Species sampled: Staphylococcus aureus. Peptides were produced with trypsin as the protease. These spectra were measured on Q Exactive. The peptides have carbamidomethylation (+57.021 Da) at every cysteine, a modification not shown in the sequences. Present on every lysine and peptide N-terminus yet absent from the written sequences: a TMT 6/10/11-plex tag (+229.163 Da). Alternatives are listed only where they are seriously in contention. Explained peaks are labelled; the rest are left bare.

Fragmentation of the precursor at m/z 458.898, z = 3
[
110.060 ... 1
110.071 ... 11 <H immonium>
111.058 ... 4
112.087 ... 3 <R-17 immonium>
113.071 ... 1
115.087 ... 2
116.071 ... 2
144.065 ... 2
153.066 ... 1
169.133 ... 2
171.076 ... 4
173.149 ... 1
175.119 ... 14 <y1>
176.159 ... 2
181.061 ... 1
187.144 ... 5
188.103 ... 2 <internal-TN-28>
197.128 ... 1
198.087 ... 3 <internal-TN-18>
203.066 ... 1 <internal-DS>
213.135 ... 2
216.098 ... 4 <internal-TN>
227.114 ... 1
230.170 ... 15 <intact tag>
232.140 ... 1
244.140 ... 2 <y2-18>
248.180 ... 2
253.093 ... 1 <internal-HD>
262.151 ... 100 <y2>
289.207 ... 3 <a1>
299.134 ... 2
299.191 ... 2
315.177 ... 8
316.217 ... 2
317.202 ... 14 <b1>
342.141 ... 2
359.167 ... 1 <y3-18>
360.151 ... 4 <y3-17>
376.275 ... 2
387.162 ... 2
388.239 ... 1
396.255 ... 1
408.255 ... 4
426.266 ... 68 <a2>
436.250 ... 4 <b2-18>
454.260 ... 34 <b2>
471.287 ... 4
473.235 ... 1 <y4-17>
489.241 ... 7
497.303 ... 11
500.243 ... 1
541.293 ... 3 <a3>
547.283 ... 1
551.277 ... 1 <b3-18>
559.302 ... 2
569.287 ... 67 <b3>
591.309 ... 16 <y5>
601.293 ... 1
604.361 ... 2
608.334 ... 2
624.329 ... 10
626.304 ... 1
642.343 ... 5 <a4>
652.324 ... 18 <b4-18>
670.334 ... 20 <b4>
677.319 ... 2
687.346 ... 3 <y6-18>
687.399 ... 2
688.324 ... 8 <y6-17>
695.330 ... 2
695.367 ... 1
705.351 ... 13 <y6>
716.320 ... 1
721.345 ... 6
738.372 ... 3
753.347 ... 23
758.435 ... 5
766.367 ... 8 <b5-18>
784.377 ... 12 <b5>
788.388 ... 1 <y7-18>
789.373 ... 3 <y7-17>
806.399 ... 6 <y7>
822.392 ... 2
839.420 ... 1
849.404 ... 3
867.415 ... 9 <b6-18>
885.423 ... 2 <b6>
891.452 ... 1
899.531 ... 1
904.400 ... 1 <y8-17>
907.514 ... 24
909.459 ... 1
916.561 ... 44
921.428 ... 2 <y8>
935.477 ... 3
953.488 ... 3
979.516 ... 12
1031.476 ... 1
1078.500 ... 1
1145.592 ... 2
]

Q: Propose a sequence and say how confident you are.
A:
* SHDTNTIDSR (99%)

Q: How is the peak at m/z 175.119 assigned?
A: The ion y1 gives the peak at m/z 175.119; it corresponds to the last residue (R), charge 1+.

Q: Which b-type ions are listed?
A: b1, b2, b3, b4, b5 and b6.

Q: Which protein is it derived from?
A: Probable quinol oxidase subunit 3 (qoxC, Q99V38), residues 2 to 11.